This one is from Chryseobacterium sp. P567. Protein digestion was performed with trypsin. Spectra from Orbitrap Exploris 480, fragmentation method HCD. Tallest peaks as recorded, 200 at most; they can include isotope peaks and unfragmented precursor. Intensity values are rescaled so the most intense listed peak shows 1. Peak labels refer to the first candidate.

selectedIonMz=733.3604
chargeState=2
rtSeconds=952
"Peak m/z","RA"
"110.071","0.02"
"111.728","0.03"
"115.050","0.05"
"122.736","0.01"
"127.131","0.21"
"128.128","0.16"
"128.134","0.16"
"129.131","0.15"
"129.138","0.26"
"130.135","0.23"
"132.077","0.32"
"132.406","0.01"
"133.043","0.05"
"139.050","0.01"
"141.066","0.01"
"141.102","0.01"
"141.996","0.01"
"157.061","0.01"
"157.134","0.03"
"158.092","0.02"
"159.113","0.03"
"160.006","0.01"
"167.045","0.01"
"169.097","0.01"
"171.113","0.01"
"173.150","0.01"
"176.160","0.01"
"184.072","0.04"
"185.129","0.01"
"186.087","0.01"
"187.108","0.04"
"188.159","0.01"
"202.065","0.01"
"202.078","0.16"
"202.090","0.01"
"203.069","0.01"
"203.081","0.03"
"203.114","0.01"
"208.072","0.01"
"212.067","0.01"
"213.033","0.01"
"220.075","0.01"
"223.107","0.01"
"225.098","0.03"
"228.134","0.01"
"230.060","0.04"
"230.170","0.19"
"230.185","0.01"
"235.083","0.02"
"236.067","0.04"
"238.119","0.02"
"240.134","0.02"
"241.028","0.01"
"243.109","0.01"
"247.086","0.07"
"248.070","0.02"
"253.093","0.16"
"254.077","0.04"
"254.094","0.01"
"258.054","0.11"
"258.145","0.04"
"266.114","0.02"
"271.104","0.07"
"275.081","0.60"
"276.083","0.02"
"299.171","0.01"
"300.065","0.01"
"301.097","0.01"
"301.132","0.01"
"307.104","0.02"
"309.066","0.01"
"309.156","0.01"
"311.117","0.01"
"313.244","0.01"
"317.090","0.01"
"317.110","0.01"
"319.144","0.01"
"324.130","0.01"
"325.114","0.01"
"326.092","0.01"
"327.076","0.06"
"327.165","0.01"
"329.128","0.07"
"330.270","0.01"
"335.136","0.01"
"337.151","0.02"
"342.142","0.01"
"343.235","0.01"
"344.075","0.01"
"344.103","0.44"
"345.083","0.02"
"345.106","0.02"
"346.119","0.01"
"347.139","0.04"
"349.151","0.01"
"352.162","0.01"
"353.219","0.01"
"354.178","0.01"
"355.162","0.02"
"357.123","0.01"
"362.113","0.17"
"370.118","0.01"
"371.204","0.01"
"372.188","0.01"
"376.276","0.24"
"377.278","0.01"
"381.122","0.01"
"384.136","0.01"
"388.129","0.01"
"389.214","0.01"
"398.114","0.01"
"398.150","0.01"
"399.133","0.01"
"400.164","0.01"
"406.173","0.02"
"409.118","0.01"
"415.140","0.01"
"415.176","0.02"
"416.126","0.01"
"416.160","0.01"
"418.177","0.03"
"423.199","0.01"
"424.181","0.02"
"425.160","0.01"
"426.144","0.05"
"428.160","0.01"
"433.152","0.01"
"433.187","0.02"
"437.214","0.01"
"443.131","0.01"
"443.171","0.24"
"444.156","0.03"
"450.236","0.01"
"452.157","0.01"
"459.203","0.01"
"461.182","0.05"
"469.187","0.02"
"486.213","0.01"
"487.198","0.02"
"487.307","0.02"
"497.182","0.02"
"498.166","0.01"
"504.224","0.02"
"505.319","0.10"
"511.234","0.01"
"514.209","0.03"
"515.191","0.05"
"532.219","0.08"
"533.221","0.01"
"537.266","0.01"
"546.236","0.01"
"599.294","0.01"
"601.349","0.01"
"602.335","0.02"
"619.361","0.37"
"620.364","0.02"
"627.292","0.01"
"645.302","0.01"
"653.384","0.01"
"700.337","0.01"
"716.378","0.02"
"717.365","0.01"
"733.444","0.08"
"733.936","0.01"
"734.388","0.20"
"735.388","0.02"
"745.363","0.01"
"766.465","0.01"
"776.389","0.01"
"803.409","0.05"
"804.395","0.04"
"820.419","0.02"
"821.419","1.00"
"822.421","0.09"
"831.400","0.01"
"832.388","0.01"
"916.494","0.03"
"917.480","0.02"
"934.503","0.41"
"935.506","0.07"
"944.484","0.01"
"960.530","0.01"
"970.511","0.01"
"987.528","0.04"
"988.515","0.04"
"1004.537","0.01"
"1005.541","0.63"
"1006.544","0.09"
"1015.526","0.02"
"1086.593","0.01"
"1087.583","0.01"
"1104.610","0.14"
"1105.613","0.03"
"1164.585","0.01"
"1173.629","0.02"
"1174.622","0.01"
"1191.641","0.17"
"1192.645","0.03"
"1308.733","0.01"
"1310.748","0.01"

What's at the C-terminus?
Lysine (K)

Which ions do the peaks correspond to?
376.28  y1
505.32  y2
619.36  y3
821.42  y5
934.50  y6
1005.54  y7
1104.61  y8
1191.64  y9
275.08  b2
362.11  b3
461.18  b4
532.22  b5
645.30  b6
487.31  y2-H2O
601.35  y3-H2O
602.34  y3-NH3
716.38  y4-H2O
717.37  y4-NH3
803.41  y5-H2O
804.40  y5-NH3
916.49  y6-H2O
917.48  y6-NH3
987.53  y7-H2O
988.52  y7-NH3
1086.59  y8-H2O
1173.63  y9-H2O
258.05  b2-NH3
344.10  b3-H2O
345.08  b3-NH3
443.17  b4-H2O
444.16  b4-NH3
514.21  b5-H2O
515.19  b5-NH3
627.29  b6-H2O
247.09  a2
433.19  a4
504.22  a5
157.13  int. AI-CO
159.11  int. SV-CO
169.10  int. SV-H2O
171.11  int. VA
185.13  int. AI
187.11  int. SV
220.08  int. C(+57.02)S-CO
230.06  int. C(+57.02)S-H2O
240.13  int. SVA-H2O
248.07  int. C(+57.02)S
258.15  int. SVA
317.11  int. SDN
329.13  int. C(+57.02)SV-H2O
347.14  int. C(+57.02)SV
418.18  int. C(+57.02)SVA
133.04  Imm-C(cam)
230.17  intact tag
127.13  tag reporter
128.13  tag reporter
128.13  tag reporter
129.13  tag reporter
129.14  tag reporter
130.14  tag reporter
276.08  b2 13C
345.11  b3-H2O 13C
377.28  y1 13C
533.22  b5 13C
620.36  y3 13C
822.42  y5 13C
935.51  y6 13C
1006.54  y7 13C
1105.61  y8 13C
1174.62  y9-H2O 13C
1192.65  y9 13C

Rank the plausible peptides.
1. NC(+57.02)SVAISDNEK(+229.16) (confidence 99%)

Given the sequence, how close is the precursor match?
The theoretical m/z is 733.3614, which gives an error of -1.3 ppm.

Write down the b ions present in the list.
b2, b3, b4, b5 and b6.

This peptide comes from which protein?
tRNA (Adenosine(37)-N6)-threonylcarbamoyltransferase complex dimerization subunit type 1 TsaB (tsaB, A0A411DS37, Chryseobacterium indologenes), residues 12 to 22 (not unique: other genes encoding it, 2).

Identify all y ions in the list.
y1, y2, y3, y5, y6, y7, y8 and y9.